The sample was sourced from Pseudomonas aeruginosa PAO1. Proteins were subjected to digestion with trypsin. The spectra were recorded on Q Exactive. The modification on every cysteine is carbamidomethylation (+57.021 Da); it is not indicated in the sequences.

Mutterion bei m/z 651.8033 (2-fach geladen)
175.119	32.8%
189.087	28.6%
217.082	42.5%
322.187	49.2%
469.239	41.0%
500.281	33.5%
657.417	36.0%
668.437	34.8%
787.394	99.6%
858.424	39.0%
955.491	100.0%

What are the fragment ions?
175.12 (y1+) | 189.09 (a2+) | 217.08 (b2+) | 469.24 (y9-H2O++) | 500.28 (y4+) | 787.39 (y7+) | 858.42 (y8+) | 955.49 (y9+)

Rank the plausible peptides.
  TDMPATADEPVR | 99%

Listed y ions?
y1, y4, y7, y8 and y9.

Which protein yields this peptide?
Two-component response regulator NarL (narL, Q9HXD3), residues 2 to 13.